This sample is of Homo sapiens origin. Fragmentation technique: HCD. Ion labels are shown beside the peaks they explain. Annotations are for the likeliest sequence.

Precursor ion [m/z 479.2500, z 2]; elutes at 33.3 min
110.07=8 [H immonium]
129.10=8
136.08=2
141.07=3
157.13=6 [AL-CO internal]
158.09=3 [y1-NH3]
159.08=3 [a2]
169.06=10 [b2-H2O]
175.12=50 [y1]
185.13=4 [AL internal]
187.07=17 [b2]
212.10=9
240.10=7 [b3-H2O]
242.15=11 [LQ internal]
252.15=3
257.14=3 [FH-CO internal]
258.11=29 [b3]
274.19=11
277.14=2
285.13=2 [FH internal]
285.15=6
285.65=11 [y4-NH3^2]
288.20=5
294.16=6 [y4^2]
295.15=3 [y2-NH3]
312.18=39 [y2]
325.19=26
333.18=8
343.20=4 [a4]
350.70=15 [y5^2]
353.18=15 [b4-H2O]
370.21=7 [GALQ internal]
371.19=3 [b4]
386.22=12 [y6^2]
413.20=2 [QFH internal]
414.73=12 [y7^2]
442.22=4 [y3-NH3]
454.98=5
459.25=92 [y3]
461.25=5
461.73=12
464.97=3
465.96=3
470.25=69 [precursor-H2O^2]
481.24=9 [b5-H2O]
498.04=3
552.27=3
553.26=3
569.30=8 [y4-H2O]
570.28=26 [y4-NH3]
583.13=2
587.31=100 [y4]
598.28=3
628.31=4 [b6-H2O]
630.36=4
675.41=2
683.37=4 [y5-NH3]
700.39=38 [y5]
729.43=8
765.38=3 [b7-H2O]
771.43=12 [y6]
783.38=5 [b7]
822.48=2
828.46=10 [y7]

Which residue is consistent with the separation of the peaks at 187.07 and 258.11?
The gap comes to 71.04. The residue that fits is alanine (A), residue mass 71.04.

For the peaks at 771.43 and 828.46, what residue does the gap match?
The gap is 57.03, which matches glycine (G), residue mass 57.02.

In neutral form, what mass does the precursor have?
A neutral mass of 956.485 Da follows from (m/z − 1.00728) × 2.

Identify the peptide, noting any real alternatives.
EGALQFHR - near certain

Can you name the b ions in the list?
b2, b3, b4 and b7.

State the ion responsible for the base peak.
What appears at m/z 587.31 is y4, namely the last 4 residues (QFHR), charge 1+.

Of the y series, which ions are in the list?
y1, y2, y3, y4, y5, y6 and y7.